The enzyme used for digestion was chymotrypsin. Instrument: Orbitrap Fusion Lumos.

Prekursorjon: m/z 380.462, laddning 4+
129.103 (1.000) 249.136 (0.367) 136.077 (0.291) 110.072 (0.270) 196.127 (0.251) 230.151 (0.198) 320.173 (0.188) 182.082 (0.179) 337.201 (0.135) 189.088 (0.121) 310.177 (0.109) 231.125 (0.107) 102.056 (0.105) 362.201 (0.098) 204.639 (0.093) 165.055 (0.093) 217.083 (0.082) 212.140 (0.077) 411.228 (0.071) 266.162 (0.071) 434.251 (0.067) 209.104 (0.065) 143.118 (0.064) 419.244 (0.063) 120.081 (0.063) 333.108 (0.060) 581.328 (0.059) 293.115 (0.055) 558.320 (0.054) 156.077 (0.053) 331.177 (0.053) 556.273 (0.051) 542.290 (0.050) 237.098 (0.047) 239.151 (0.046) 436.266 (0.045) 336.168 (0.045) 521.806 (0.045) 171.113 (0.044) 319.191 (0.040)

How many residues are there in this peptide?
Residues: 14.

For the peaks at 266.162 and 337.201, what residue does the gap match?
Taking the difference yields 71.039, in agreement with alanine (A), residue mass 71.037.

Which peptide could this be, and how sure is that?
KHAVSEGTKAVTKY, 99%

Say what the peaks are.
y1 at 182.082 | y2 at 310.177 | y3 at 411.228 | y5 at 581.328 | y8^2 at 434.251 | y10^2 at 542.290 | b2 at 266.162 | b3 at 337.201 | b4 at 436.266 | b2-NH3 at 249.136 | b3-H2O at 319.191 | b3-NH3 at 320.173 | b4-NH3 at 419.244 | internal-AV-CO at 143.118 | internal-AV at 171.113 | internal-SE-CO at 189.088 | internal-HA at 209.104 | internal-TK-H2O at 212.140 | internal-SE at 217.083 | internal-TK at 230.151 | imm E at 102.056 | imm H at 110.072 | imm Y at 136.077

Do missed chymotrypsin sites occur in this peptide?
Missed cleavages: none.

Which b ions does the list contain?
b2, b3 and b4.

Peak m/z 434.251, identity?
m/z 434.251, ion y8^2, the last 8 residues (GTKAVTKY), charge 2+.